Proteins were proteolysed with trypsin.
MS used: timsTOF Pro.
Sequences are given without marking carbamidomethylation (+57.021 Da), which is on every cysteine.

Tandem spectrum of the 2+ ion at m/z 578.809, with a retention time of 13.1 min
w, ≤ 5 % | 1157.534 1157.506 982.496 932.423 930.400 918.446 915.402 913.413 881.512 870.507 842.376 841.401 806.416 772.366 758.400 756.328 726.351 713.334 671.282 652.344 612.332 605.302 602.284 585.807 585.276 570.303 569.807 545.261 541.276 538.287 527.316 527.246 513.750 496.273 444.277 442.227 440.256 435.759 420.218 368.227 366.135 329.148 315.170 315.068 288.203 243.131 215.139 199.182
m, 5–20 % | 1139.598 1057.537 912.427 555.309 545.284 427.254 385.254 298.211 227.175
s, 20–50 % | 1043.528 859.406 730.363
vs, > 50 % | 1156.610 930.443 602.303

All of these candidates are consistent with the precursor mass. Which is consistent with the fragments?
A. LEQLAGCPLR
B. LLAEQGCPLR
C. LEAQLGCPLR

It's B: LLAEQGCPLR.

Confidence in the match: 99%
Ions assigned:
199.182 a2
227.175 b2
288.203 y2
298.211 b3
368.227 y3-NH3
385.254 y3
427.254 b4
442.227 LAEQ internal
513.750 y9-NH3^2
527.316 a5
538.287 b5-NH3
545.284 y4
555.309 b5
569.807 parent-H2O^2
585.276 y5-NH3
602.303 y5
612.332 b6
713.334 y6-NH3
730.363 y6
772.366 b7
841.401 y7-H2O
842.376 y7-NH3
859.406 y7
912.427 y8-H2O
913.413 y8-NH3
930.443 y8
982.496 b9
1043.528 y9
1156.610 parent